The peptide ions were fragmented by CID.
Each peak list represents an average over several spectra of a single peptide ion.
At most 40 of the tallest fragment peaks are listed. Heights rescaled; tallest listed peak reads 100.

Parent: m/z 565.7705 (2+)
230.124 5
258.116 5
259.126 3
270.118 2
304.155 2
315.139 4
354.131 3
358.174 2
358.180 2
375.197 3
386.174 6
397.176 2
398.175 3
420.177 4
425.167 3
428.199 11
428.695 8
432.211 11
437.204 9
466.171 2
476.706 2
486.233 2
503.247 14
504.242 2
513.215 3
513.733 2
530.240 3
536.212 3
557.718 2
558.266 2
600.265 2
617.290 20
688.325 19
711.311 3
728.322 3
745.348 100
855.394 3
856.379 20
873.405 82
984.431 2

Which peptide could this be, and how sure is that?
AWQGANAGAER
Probability: 99%

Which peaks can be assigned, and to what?
a2+ 230.124, b2+ 258.116, y2+ 304.155, WQ internal 315.139, a3+ 358.180, y3+ 375.197, b3+ 386.174, y9-H2O++ 428.199, y9-NH3++ 428.695, y4+ 432.211, y9++ 437.204, y5+ 503.247, y5+ iso1 504.242, y10++ 530.240, y6-NH3+ 600.265, y6+ 617.290, y7+ 688.325, y8-NH3+ 728.322, y8+ 745.348, y9-H2O+ 855.394, y9-NH3+ 856.379, y9+ 873.405

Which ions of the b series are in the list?
b2 and b3.

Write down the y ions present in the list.
y2, y3, y4, y5, y6, y7, y8, y9 and y10.